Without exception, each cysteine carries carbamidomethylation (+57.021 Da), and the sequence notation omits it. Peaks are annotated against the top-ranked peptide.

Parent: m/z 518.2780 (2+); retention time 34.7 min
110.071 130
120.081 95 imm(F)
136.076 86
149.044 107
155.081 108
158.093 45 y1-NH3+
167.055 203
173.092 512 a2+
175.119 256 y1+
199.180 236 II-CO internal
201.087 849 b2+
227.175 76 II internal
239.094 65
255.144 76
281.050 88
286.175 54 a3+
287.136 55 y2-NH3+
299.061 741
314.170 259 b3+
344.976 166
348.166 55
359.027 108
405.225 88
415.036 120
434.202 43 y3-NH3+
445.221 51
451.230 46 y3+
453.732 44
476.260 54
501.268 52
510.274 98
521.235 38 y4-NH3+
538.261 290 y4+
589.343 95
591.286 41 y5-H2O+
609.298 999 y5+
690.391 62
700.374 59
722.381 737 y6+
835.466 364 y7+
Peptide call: AEIIASFER, high, 99%
Chemical formula: C46H74N12O15
Mass error: +1.7 ppm
Bond coverage: 6 of 8
Precursor neutral mass: 1034.541 Da

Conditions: Protease: trypsin. Mass spectrometer: Q Exactive. Fragmentation method: HCD.